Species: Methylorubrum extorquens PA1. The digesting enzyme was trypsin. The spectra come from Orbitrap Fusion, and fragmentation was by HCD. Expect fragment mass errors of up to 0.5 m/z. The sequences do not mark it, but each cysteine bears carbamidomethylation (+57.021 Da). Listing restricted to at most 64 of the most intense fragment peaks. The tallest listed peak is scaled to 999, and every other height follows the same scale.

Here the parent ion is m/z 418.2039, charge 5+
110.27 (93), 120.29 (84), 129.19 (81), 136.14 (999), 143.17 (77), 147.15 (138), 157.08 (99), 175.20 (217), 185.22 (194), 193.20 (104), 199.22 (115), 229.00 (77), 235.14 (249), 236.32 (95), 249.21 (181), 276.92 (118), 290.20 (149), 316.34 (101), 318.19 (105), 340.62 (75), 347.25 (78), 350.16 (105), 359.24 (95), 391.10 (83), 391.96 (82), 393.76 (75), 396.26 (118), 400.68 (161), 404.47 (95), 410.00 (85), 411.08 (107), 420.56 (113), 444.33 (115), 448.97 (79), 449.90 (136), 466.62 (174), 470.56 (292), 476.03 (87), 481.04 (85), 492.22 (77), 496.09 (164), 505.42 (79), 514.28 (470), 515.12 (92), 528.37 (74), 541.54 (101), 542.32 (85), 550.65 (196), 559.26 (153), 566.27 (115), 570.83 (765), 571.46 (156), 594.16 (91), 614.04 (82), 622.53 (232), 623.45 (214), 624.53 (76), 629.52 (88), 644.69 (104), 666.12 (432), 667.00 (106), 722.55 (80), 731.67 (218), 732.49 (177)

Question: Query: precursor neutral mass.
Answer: The neutral mass is 2085.983 Da, from (m/z − 1.00728) × 5.

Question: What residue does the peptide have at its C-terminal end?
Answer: Arginine, R.

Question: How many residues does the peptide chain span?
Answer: The peptide is 18 residues long.

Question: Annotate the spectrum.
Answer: {"y1 +R": 175.20, "y3 +LR": 444.33, "y9 2+": 550.65, "y10 2+ +S": 594.16, "y11 2+ +G": 622.53, "y12 2+ +S": 666.12, "y13 2+ +M": 731.67, "y4-NH3": 528.37, "a2": 249.21, "imm. H": 110.27, "imm. Y": 136.14}

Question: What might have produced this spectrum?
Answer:
#1 YLDPHMSGSCTGHVTLRR [99%]

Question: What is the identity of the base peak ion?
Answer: The signal at m/z 136.14 corresponds to imm. Y, namely the immonium ion of tyrosine.

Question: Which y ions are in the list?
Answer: y1, y3, y9, y10, y11, y12 and y13.

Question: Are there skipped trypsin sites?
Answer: Number missed: 1, directly after R17.